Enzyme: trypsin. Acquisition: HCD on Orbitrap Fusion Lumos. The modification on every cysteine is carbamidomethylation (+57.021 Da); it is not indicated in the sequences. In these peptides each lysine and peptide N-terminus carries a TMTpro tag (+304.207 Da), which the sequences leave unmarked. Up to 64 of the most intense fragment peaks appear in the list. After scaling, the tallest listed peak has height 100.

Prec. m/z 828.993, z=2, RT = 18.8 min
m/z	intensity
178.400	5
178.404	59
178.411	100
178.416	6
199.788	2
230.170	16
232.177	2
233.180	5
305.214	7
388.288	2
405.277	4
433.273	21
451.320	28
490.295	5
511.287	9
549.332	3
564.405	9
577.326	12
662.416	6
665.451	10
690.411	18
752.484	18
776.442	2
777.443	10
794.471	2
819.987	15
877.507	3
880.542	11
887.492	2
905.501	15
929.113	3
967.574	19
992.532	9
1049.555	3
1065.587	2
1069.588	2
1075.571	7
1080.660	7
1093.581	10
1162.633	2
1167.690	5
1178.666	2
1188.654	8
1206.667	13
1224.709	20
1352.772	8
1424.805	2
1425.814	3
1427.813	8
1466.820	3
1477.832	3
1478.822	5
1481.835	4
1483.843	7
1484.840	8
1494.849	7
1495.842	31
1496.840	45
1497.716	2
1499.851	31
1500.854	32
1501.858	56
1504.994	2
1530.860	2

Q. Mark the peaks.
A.
ion	m/z
tag ion	305.214
a1	405.277
b1	433.273
y1	451.320
b2	490.295
a3	549.332
y2	564.405
b3	577.326
a4	662.416
y3	665.451
b4	690.411
y4	752.484
b5	777.443
precursor-H2O^2+	819.987
a6	877.507
y5	880.542
b6-H2O	887.492
b6	905.501
y6	967.574
b7	992.532
a8	1065.587
b8-H2O	1075.571
y7	1080.660
b8	1093.581
y8	1167.690
a9	1178.666
b9-H2O	1188.654
b9	1206.667
y9	1224.709

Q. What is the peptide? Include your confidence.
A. QGSLSQSTLK, 0.99

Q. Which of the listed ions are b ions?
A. b1, b2, b3, b4, b5, b6, b7, b8 and b9.

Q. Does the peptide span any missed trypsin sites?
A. No missed cleavages.

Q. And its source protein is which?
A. ATP-dependent DNA helicase DDX11 (DDX11, Q96FC9), residues 587 to 596; the same sequence is also encoded elsewhere (other genes: 1).

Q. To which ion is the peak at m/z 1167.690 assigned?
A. You are looking at y8 at m/z 1167.690, which corresponds to the last 8 residues (SLSQSTLK), charge 1+.